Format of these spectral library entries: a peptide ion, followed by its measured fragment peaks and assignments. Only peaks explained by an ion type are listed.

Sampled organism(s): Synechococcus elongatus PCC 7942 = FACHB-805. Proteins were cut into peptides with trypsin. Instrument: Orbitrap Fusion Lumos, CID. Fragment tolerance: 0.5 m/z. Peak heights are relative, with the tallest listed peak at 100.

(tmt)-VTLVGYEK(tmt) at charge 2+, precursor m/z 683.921
301.2: 25 a1 / 329.3: 27 b1 / 376.3: 40 y1 / 543.4: 56 b3 / 642.4: 50 b4 / 650.4: 60 y3-H2O
668.5: 36 y3 / 674.7: 100 precursor-H2O++ / 725.4: 89 y4 / 726.5: 28 y4 isotope / 824.5: 38 y5 / 937.6: 24 y6
1038.6: 51 y7
Confidence: 99%

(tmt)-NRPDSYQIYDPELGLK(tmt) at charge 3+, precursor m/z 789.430
376.3: 4 y1 / 489.3: 2 y2 / 546.3: 18 y3 / 547.4: 3 y3 isotope / 602.4: 7 b8++ / 641.4: 4 y4-H2O
659.6: 9 y4 / 660.5: 3 y4 isotope / 695.4: 3 b4-NH3 / 712.4: 3 b4 / 741.5: 100 b10++ / 854.6: 6 b12++
885.6: 41 y6 / 886.6: 16 y6 isotope / 996.2: 4 b15++
Confidence: 99%

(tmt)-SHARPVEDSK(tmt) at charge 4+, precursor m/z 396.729
227.6: 12 b2++ / 232.2: 18 y2++ / 336.2: 65 b7+++ / 374.7: 100 b8+++ / 376.3: 64 y1 / 377.3: 13 y1 isotope
380.8: 15 b5-H2O++ / 389.8: 7 b5++ / 403.8: 14 y5++ or b9+++ / 439.4: 28 b6++ / 463.3: 29 y2 / 464.4: 7 y2 isotope
504.0: 72 b7++ / 557.0: 13 y8-H2O++ / 560.4: 11 y3-H2O / 561.5: 76 b8++ / 565.9: 7 y8++ / 578.4: 13 y3
Confidence: 99%